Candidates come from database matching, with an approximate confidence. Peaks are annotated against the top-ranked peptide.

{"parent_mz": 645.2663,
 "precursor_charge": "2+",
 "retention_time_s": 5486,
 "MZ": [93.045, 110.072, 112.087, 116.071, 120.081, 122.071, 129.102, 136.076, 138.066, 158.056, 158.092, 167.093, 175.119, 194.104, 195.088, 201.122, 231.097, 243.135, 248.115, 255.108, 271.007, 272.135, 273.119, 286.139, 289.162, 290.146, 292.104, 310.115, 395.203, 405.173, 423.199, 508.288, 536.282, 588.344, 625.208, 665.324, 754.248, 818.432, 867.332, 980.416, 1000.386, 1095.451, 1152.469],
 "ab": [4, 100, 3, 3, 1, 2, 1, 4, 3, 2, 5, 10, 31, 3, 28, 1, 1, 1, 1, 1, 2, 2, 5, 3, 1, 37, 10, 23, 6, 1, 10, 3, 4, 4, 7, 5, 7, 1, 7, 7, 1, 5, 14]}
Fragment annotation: y1+ +R (175.119) | y2+ +D (290.146) | y3+ +D (405.173) | y5+ +C(mmts)A (625.208) | y6+ +E (754.248) | y7+ +L (867.332) | y8+ +L (980.416) | y9+ +D (1095.451) | y10+ +G (1152.469) | b2+ +HG (195.088) | b3+ +D (310.115) | b4+ +L (423.199) | b5+ +L (536.282) | b6+ +E (665.324) | b9+ +C(mmts)AD (1000.386) | y1-NH3+ (158.092) | y2-H2O+ (272.135) | y2-NH3+ (273.119) | b3-H2O+ (292.104) | a2+ (167.093) | a4+ (395.203) | a5+ (508.288) | LE internal (243.135) | GDL internal (286.139) | imm(H) (110.072) | imm(R-NH3) (112.087)
Candidates:
- HGDLLEC(mmts)ADDR - 99%
Chemical formula: C50H80N16O20S2 | Monoisotopic mass: 1288.5176 Da | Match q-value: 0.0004 | Neutral mass: 1288.518 Da | Specificity: one end was not made by the enzyme | Order taken from the database: C7-A8

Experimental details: Species: Homo sapiens. Conditions of this sample: material: nuclear extract of leukemia cells; treatment: anti-BRD4 pull-down; extract: BRD4 immunopurification, on-bead digest. Digestion was done with trypsin. Instrument = Q Exactive; fragmentation = HCD.